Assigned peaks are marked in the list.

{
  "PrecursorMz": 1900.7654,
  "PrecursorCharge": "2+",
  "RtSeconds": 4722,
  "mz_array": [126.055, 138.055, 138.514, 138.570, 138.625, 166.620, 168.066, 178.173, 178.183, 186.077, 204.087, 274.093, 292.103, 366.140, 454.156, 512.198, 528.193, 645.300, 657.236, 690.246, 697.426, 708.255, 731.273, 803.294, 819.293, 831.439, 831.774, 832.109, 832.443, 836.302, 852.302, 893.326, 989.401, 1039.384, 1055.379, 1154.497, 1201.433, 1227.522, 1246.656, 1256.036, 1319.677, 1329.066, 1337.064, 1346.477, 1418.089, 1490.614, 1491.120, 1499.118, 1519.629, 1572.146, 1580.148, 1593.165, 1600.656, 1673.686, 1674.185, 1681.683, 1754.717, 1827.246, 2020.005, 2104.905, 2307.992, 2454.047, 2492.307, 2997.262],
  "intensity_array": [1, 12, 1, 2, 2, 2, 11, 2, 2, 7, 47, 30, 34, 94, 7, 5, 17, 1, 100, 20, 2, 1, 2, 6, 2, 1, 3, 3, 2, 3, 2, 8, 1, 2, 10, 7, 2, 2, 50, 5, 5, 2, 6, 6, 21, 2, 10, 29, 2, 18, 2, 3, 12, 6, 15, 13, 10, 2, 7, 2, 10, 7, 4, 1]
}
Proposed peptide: unknown
Measured neutral mass: 3799.516 Da

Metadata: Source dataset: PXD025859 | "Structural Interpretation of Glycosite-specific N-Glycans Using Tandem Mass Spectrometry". Sample details: organism: Mus musculus; material: brain; treatment: hexosaminidase. Enzyme: trypsin. The fragmentation method was HCD, and the measurements were made on Orbitrap Fusion Lumos.